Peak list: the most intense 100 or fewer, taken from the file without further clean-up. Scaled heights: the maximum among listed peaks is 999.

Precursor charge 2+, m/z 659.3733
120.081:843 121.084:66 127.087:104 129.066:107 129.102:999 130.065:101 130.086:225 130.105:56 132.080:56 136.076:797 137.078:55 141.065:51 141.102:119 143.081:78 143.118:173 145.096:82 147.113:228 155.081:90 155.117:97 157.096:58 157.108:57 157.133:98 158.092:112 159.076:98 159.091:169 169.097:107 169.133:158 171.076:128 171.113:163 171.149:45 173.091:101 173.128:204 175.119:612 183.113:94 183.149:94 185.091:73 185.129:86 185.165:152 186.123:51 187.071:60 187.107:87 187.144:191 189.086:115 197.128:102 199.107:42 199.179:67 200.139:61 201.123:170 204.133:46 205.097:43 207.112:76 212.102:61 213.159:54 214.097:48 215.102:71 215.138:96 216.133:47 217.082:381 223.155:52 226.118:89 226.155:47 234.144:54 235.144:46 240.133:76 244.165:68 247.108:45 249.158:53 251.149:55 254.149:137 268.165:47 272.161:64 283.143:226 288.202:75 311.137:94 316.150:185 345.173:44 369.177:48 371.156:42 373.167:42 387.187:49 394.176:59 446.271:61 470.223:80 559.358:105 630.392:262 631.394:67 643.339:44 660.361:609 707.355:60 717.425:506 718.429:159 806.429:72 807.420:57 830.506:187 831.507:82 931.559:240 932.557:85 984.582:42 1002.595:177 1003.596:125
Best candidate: TDVATISALATVR
Reliability: 99%
Mods: none; Precursor neutral mass: 1316.732 Da
Interpreted peaks: y1 at 175.119, y4 at 446.271, y5 at 559.358, y6 at 630.392, y7 at 717.425, y8 at 830.506, y9 at 931.559, y10 at 1002.595, b2 at 217.082, b3 at 316.150, b4 at 387.187, y1-18 at 157.108, y1-17 at 158.092, y10-18 at 984.582, b4-18 at 369.177, b5-18 at 470.223, a2 at 189.086, internal VAT-18 at 254.149, internal VAT at 272.161, y6 M+1 at 631.394, y7 M+1 at 718.429, y8 M+1 at 831.507, y9 M+1 at 932.557, y10 M+1 at 1003.596

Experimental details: Freeze-dried biomass EPS extracted in 0.1 M NaOH at 80 °C, dialysed; bead beating in B-PER/TEAB, acetone precipitation, DTT/IAA, trypsin, Oasis HLB cleanup; label-free DDA shotgun proteomics on EASY nLC 1200 with Q Exactive Plus. Conditions of this sample: organism: polyphosphate accumulating organism enrichment (Ca. Accumulibacter, Dechloromonas); material: extracellular polymeric substances of enrichment biomass; treatment: 13C-acetate labelling; medium: mineral medium with acetate and yeast extract; setting: anaerobic-aerobic sequencing batch reactor, end of aerobic phase; extract: alkaline EPS extraction (0.1 M NaOH, 80 °C). Peptides were generated by digestion with trypsin. Which fragmentation method? HCD.